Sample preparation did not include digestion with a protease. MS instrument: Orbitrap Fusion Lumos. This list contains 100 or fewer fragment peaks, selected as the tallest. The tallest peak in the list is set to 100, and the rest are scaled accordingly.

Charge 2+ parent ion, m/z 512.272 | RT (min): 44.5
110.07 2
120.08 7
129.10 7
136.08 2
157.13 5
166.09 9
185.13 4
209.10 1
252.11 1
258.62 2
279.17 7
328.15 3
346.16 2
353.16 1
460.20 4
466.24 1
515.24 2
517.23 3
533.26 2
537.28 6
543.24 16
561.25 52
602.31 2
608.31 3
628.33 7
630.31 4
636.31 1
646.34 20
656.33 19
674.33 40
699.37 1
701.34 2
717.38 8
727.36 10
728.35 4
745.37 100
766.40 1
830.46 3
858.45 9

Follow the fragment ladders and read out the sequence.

Precursor neutral mass is 1022.529 Da (m/z 512.272, charge state 2+).

Reading the b ions from the N-terminus, with a proton (1.007) as the start:
b2 209.10: +208.09 = a gap (could be A + H, in either order)
b3 346.16: +137.06 = H
b4 460.20: +114.04 = N
b5 561.25: +101.05 = T
b6 674.33: +113.08 = L/I
b7 745.37: +71.04 = A
b8 858.45: +113.08 = L/I
The whole peptide (MH+ - H2O) lies 147.08 above the last b ion, matching F

Combined: {208.09}HNTLALF. These steps give only the mass of each gap. Mass does not tell L from I, so L stands for either.

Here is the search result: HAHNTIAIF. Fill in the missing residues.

Gap 208.09 -> HA (208.096)
Calculated mass 1022.530 Da; observed 1022.529 Da.

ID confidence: firm
Ion assignments: 110.07 (immonium H) | 120.08 (immonium F) | 157.13 (int(IA-CO)) | 166.09 (y1) | 185.13 (int(IA)) | 209.10 (b2) | 252.11 (int(HN)) | 279.17 (y2) | 328.15 (b3-H2O) | 346.16 (b3) | 353.16 (int(HNT)) | 460.20 (b4) | 466.24 (int(HNTI)) | 533.26 (a5) | 543.24 (b5-H2O) | 561.25 (b5) | 646.34 (a6) | 656.33 (b6-H2O) | 674.33 (b6) | 717.38 (a7) | 727.36 (b7-H2O) | 728.35 (b7-NH3) | 745.37 (b7) | 830.46 (a8) | 858.45 (b8)